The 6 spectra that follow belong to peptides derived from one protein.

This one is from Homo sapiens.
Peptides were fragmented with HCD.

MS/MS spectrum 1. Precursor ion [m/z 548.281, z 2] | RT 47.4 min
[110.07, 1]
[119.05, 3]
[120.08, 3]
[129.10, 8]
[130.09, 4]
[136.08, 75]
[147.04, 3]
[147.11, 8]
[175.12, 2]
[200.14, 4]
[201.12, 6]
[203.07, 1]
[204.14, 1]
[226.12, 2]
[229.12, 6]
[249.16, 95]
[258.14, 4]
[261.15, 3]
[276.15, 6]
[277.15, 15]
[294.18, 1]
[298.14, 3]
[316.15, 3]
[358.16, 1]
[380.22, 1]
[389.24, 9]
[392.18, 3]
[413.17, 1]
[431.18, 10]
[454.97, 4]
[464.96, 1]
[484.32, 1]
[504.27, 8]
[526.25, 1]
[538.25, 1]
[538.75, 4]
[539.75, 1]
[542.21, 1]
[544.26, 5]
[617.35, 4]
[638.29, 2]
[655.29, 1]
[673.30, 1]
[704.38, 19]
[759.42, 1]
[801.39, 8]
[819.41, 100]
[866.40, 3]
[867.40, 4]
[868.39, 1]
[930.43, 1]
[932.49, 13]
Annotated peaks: 819.41 (y7), 249.16 (a2), 136.08 (imm. Y), 704.38 (y6), 277.15 (b2), 932.49 (y8), 431.18 (internal-DSID), 389.24 (y3), 147.11 (y1), 504.27 (y4), 129.10 (y1-H2O), 801.39 (y7-H2O), 276.15 (y2), 229.12 (internal-ID), 201.12 (internal-SI), 258.14 (y2-H2O), 617.35 (y5), 130.09 (y1-NH3), 392.18 (b3), 298.14 (internal-IDS-H2O), 316.15 (internal-IDS), 358.16 (internal-DLE), 203.07 (internal-DS)
Top candidate: YIDSIDLEK
Est. probability: 99%

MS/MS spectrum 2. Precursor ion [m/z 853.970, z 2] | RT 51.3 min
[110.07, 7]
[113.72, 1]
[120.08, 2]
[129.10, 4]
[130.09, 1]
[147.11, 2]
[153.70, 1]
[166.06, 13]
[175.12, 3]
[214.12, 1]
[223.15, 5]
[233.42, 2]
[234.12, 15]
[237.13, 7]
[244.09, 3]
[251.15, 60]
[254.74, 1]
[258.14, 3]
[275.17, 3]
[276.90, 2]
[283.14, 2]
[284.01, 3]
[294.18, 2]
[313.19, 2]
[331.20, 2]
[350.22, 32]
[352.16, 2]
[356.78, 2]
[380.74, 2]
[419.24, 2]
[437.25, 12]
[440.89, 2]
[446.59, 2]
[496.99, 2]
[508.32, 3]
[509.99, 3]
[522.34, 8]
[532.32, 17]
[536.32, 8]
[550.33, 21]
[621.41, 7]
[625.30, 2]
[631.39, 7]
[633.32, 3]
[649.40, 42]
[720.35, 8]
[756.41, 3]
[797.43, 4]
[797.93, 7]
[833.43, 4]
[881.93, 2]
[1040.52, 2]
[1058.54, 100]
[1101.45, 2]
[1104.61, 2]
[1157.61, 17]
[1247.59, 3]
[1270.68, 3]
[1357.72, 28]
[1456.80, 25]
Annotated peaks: 1058.54 (y10), 251.15 (b2), 649.40 (b6), 350.22 (b3), 1357.72 (y13), 1456.80 (y14), 550.33 (b5), 1157.61 (y11), 532.32 (b5-H2O), 437.25 (b4), 720.35 (y7), 522.34 (a5), 237.13 (internal-HV), 621.41 (a6), 631.39 (b6-H2O), 110.07 (imm. H), 223.15 (a2), 833.43 (y8), 797.43 (y15++), 129.10 (y1-H2O), 633.32 (y6), 275.17 (y2), 1270.68 (y12), 258.14 (y2-NH3), 1040.52 (y10-H2O), 419.24 (b4-H2O), 147.11 (y1), 130.09 (y1-NH3)
Top candidate: IHVSLVPQLSATGEQK
Est. probability: 99%

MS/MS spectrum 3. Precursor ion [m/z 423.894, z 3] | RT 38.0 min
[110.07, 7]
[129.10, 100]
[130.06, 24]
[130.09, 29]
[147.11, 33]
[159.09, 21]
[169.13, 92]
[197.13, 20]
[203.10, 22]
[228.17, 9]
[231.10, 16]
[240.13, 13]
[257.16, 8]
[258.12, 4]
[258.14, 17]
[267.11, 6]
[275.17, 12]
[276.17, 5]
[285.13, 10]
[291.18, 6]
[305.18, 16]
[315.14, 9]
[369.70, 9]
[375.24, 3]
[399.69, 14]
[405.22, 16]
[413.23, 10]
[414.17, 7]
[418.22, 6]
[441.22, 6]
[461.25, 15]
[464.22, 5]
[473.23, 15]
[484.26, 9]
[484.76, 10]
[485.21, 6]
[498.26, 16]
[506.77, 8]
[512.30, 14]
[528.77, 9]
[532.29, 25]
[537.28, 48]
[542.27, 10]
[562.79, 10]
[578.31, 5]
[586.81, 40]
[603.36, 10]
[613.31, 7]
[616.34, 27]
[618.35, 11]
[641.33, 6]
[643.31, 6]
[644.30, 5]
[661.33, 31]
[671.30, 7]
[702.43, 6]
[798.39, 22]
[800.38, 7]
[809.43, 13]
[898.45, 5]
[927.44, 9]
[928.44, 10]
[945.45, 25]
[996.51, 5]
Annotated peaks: 129.10 (y1-H2O), 169.13 (a2), 537.28 (y8++), 586.81 (y9++), 147.11 (y1), 661.33 (y5), 130.09 (y1-NH3), 945.45 (y7), 532.29 (y4), 798.39 (y6), 159.09 (imm. W), 197.13 (b2), 258.14 (y2-NH3), 305.18 (b5++), 405.22 (b7++), 498.26 (b8++), 473.23 (y7++), 461.25 (y3), 512.30 (internal-VKFH), 399.69 (y6++), 809.43 (b7), 275.17 (y2), 542.27 (internal-KFHE), 285.13 (internal-FH), 413.23 (internal-KFH), 369.70 (b6++), 528.77 (y8-NH3++), 315.14 (internal-WQ), 228.17 (internal-VK), 927.44 (y7-H2O), 257.16 (y2-H2O), 110.07 (imm. H), 485.21 (internal-FHEA), 643.31 (y5-H2O), 418.22 (precursor-NH3+++), 267.11 (internal-HE), 644.30 (y5-NH3), 276.17 (internal-KF), 464.22 (y7-H2O++), 258.12 (internal-AW), 375.24 (internal-VKF)
Top candidate: PVKFHEAWQK
Est. probability: 99%

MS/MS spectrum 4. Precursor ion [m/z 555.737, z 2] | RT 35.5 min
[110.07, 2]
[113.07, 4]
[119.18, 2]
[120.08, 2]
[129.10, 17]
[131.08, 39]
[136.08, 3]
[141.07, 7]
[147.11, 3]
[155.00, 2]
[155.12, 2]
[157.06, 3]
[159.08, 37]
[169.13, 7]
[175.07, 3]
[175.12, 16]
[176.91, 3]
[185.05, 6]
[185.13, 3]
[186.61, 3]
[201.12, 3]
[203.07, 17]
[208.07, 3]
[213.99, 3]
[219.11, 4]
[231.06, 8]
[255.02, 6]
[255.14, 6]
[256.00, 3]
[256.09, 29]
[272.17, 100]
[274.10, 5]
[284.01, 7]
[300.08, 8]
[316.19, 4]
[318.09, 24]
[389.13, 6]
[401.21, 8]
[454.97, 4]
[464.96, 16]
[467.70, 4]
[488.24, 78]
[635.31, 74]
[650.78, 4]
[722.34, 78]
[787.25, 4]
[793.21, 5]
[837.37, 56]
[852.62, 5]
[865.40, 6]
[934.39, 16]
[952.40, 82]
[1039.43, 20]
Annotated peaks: 272.17 (y2), 952.40 (y8), 488.24 (y4), 722.34 (y6), 635.31 (y5), 837.37 (y7), 131.08 (a2), 159.08 (b2), 256.09 (b3-H2O), 318.09 (internal-SDD), 1039.43 (y9), 203.07 (internal-SD), 175.12 (y1), 934.39 (y8-H2O), 300.08 (internal-SDD-H2O), 231.06 (internal-DD), 401.21 (y3), 141.07 (b2-H2O), 389.13 (b4), 255.14 (y2-NH3), 185.05 (internal-SD-H2O), 274.10 (b3), 175.07 (internal-SD-CO), 120.08 (imm. F)
Top candidate: ASDDSFSEPR
Est. probability: 99%

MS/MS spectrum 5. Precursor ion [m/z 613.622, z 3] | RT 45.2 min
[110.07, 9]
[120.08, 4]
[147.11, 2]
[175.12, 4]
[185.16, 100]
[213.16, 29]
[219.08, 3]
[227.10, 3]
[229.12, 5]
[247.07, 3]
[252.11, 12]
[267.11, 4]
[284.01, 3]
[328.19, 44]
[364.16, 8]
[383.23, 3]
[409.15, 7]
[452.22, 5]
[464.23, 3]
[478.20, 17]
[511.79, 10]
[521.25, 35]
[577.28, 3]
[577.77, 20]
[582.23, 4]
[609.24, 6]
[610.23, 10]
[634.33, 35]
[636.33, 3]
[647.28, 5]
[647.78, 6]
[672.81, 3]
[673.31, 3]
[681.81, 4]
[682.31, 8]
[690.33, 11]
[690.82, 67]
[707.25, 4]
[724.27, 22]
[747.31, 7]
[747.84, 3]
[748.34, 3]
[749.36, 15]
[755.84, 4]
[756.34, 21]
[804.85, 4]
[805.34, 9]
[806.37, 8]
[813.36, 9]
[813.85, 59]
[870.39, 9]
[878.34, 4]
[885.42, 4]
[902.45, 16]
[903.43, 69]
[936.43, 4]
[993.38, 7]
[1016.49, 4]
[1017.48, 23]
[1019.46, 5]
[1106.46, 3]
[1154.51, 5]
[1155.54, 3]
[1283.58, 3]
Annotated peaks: 185.16 (a2), 903.43 (y9), 690.82 (y13++), 813.85 (y15++), 328.19 (b3), 521.25 (y5), 634.33 (y6), 213.16 (b2), 1017.48 (y10), 756.34 (y14++), 577.77 (y11++), 478.20 (internal-PEHN), 749.36 (y7), 252.11 (internal-HN), 870.39 (y16++), 805.34 (y15-NH3++), 110.07 (imm. H), 364.16 (internal-PEH), 682.31 (y13-NH3++), 452.22 (y9++), 229.12 (internal-ID), 175.12 (y1), 804.85 (y15-H2O++), 885.42 (y9-H2O), 681.81 (y13-H2O++), 267.11 (internal-EH), 936.43 (b8), 219.08 (internal-DM-CO), 464.23 (y4), 227.10 (internal-PE), 1283.58 (y12), 247.07 (internal-DM)
Top candidate: VIDMPEHNPGN(deam)LGGTMR
Est. probability: 99%

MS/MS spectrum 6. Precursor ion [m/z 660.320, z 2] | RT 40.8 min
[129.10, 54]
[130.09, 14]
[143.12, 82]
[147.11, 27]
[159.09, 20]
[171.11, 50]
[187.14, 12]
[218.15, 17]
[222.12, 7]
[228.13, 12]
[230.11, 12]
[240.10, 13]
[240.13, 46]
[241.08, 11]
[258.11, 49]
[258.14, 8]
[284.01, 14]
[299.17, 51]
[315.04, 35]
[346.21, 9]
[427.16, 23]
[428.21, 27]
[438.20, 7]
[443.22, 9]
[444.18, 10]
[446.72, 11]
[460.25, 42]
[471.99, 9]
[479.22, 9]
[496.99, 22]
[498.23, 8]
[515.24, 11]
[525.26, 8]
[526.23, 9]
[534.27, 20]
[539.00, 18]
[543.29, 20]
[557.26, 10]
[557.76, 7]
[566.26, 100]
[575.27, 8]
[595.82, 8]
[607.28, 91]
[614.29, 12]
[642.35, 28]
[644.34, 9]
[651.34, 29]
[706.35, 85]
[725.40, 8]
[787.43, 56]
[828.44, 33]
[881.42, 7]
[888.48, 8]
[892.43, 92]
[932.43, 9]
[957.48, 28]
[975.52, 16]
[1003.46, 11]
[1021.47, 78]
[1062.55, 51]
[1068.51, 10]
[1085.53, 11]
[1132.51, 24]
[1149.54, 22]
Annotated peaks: 566.26 (y9-H2O++), 892.43 (y7), 607.28 (y5), 706.35 (y6), 143.12 (a2), 1021.47 (y8), 129.10 (y1-H2O), 299.17 (b3), 171.11 (b2), 258.11 (internal-QE), 460.25 (y4), 828.44 (y7-CH4SO), 957.48 (y8-CH4SO), 642.35 (y6-CH4SO), 147.11 (y1), 428.21 (b4), 1132.51 (y9-NH3), 1149.54 (y9), 159.09 (imm. W), 543.29 (y5-CH4SO), 218.15 (y2), 130.09 (y1-NH3), 240.10 (internal-QE-H2O), 228.13 (internal-VQ), 614.29 (b5), 230.11 (internal-QE-CO), 446.72 (y7++), 1003.46 (y8-H2O), 1085.53 (y9-CH4SO), 444.18 (internal-QEW), 346.21 (y3), 443.22 (y4-NH3), 575.27 (y9++), 438.20 (y7-NH3++)
Top candidate: AVQEWVM(ox)NQAK
Est. probability: 99%

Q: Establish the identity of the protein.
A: CTP synthase 2 (CTPS2, Q9NRF8).

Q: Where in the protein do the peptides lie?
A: AVQEWVMNQAK (120-130), IHVSLVPQLSATGEQK (178-193), YIDSIDLEK (336-344), PVKFHEAWQK (351-360), VIDMPEHNPGNLGGTMR (433-449), ASDDSFSEPR (570-579).

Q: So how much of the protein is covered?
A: 73 of 586 amino acid residues (12%).